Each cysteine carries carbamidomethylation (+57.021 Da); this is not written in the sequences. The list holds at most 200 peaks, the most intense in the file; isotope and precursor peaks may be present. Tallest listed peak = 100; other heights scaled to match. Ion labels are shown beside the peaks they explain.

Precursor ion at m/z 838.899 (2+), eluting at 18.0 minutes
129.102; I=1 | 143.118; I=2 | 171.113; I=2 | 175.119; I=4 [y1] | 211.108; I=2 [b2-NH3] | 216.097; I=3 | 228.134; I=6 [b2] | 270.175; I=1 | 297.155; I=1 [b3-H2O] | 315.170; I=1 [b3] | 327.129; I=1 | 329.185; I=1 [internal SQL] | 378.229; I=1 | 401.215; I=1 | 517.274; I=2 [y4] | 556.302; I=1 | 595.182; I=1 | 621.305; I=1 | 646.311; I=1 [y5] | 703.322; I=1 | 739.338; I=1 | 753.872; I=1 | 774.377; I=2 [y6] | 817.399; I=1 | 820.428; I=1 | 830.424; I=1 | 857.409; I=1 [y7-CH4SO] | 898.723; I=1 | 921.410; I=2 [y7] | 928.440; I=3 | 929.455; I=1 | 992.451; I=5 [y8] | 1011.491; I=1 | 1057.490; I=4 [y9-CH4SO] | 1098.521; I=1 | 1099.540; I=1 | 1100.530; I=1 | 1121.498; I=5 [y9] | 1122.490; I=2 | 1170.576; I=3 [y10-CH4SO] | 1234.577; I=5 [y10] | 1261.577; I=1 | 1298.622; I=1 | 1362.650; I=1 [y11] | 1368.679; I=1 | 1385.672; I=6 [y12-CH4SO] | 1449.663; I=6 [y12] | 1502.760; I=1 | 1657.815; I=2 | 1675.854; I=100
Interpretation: VQSQLQ(deam)AM(ox)QENVER (secure, 99%)
Modified residues: deamidation on Q6 and oxidation on M8
Molecular formula: C67H113N21O27S
Theoretical neutral mass: 1675.7835 Da
Matched intensity: 31%
Cleavages seen: 10 of 13
Protein: Laminin subunit alpha-5 (LAMA5, O15230)
Residues: 2646-2659

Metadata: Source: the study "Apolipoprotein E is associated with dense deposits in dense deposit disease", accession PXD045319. The sample was obtained from Homo sapiens. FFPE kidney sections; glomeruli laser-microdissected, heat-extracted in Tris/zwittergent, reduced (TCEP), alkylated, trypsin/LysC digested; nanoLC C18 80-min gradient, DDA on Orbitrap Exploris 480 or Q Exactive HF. Sample conditions: material: laser-microdissected glomeruli (FFPE kidney biopsy). Cleaved with trypsin.